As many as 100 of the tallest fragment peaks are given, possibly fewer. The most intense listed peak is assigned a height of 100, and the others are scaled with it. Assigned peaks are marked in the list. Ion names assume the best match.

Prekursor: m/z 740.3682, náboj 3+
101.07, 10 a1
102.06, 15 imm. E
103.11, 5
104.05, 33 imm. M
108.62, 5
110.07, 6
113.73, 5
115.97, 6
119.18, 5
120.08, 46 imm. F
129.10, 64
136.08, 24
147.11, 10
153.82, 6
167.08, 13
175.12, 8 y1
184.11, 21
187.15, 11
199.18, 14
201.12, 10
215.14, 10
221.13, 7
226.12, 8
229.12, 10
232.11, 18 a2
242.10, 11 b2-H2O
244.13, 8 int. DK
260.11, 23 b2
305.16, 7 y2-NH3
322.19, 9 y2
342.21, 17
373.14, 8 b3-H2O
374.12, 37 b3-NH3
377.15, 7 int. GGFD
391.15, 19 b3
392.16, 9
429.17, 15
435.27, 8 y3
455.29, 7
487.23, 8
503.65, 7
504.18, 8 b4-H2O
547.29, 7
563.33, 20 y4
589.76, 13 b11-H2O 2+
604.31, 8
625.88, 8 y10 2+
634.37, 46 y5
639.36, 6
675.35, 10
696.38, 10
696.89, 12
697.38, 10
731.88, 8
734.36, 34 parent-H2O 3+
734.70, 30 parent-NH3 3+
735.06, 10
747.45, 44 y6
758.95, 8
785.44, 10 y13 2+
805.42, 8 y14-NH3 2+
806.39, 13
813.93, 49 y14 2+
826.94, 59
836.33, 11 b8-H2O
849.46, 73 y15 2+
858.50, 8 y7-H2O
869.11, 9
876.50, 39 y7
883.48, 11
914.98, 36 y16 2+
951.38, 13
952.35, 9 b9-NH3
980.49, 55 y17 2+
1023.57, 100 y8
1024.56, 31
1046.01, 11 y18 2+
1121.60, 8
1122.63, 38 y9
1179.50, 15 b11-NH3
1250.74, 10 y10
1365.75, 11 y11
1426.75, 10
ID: QMMMAGGFDKVFEIAQIFR - confident
Error: +4.1 ppm
Explained intensity: 64%
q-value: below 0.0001
Protein: Aspartate--tRNA(Asp/Asn) ligase (aspS, Q6LWU0)
Taxon: Methanococcus maripaludis
Order not shown by the fragments: G7-F8

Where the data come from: Species listed for the study: Nitratidesulfovibrio vulgaris str. Hildenborough and Methanococcus maripaludis S2. Conditions of this sample: treatment: monoculture; material: whole cells; medium: CCMA medium, anaerobic, 37 °C; time: stationary phase. The proteins underwent trypsin digestion. These are HCD spectra acquired on Orbitrap Exploris 480.